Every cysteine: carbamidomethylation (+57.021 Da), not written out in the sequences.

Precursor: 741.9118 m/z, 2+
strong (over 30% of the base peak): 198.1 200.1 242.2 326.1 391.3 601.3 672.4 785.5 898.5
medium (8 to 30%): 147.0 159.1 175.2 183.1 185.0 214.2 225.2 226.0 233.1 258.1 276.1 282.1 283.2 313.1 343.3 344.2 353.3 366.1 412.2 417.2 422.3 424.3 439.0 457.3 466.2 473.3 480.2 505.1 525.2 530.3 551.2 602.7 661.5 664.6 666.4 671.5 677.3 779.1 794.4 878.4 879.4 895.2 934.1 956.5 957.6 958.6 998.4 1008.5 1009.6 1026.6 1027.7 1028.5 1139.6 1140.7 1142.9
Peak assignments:
147.0,y1
198.1,b3-18
258.1,y2-18
276.1,y2
326.1,b4-18
344.2,b4
391.3,y3
457.3,b5
601.3,y5
672.4,y6
785.5,y7
794.4,b8-17
898.5,y8
1008.5,y9-18
1026.6,y9
1139.6,y10
1140.7,y10+i
Rank 1: GSAQIQLLAPIDEK, 99%
Calculated monoisotopic mass: 1481.8090 Da
Error: +0.1 ppm
Share of listed intensity explained: 43%
Cleavages seen: 9 of 13
Taxon: Mycolicibacterium smegmatis
Measured neutral mass: 1481.809 Da
Order not shown by the fragments: G1-Q4, P10-I11

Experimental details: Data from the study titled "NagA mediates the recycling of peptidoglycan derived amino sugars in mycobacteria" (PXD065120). The sample originates from Mycolicibacterium smegmatis. The sample: material: whole cells; medium: Middlebrook 7H9; time: mid-exponential phase (OD600 0.8); genotype: wild type. The proteins had been digested by trypsin. Measured on Orbitrap Fusion. Fragments were measured at unit resolution, so match them within 0.5 m/z.